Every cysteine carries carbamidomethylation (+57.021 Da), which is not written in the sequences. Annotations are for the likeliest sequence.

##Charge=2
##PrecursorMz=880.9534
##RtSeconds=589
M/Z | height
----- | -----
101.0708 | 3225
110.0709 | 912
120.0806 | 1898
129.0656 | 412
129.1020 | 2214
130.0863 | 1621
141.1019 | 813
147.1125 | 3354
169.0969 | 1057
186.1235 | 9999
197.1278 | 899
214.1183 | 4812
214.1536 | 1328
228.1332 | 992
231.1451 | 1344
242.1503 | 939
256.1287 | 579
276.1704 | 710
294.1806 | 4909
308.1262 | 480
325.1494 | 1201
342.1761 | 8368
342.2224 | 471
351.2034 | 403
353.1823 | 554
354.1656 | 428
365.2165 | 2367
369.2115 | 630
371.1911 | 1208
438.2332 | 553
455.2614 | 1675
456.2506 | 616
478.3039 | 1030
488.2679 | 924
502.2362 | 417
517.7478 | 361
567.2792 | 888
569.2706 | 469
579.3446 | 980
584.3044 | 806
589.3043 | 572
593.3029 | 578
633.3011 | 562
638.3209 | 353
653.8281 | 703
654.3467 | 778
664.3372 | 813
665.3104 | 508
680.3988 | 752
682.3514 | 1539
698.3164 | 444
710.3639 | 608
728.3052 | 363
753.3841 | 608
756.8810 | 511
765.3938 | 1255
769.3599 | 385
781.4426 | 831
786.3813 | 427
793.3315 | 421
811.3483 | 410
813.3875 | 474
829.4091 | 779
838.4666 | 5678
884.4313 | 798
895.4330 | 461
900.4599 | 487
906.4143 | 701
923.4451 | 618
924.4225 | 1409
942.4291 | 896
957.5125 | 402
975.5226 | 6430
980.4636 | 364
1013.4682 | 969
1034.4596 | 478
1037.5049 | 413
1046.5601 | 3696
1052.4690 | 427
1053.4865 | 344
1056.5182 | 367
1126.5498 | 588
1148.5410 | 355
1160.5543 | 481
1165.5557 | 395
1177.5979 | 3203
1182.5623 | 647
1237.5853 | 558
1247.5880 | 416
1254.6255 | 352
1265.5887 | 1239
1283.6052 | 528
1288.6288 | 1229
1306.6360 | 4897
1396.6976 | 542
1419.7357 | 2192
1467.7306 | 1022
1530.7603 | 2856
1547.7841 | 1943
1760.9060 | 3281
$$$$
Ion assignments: 147.1125 y1+ +K; 294.1806 y2+ +F; 365.2165 y3+ +A; 478.3039 y4+ +L; 579.3446 y5+ +T; 680.3988 y6+ +T; 781.4426 y7+ +T; 838.4666 y8+ +G; 975.5226 y9+ +H; 488.2679 y9++; 1046.5601 y10+ +A; 1177.5979 y11+ +M; 589.3043 y11++; 1306.6360 y12+ +E; 653.8281 y12++; 1419.7357 y13+ +I; 710.3639 y13++; 1547.7841 y14+ +Q; 214.1183 b2+ +NV; 342.1761 b3+ +Q; 455.2614 b4+ +I; 584.3044 b5+ +E; 786.3813 b7+ +MA; 923.4451 b8+ +H; 980.4636 b9+ +G; 1182.5623 b11+ +TT; 1283.6052 b12+ +T; 1396.6976 b13+ +L; 1467.7306 b14+ +A; 129.1020 y1-H2O+; 130.0863 y1-NH3+; 276.1704 y2-H2O+; 957.5125 y9-H2O+; 1288.6288 y12-H2O+; 1530.7603 y14-NH3+; 765.3938 y14-H2O++; 325.1494 b3-NH3+; 438.2332 b4-NH3+; 567.2792 b5-NH3+; 698.3164 b6-NH3+; 769.3599 b7-NH3+; 906.4143 b8-NH3+; 1265.5887 b12-H2O+; 633.3011 b12-H2O++; 186.1235 a2+; 1760.9060 parent+; 214.1536 internal QI-CO; 228.1332 internal VQ; 242.1503 internal QI; 353.1823 internal QIE-H2O; 371.1911 internal QIE; 502.2362 internal QIEM; 101.0708 imm. Q; 110.0709 imm. H; 120.0806 imm. F
Leading candidate: NVQIEMAHGTTTLAFK (firm, 99%)
PTMs: none
Calculated monoisotopic mass: 1759.8927 Da
Mass error: -0.3 ppm
Backbone bonds with an ion: 14 of 15
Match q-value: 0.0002
Measured neutral mass: 1759.892 Da
Order not fixed by the main ion series: N1-V2

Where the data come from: Protease for the digest: trypsin. Instrument | Orbitrap Fusion Lumos.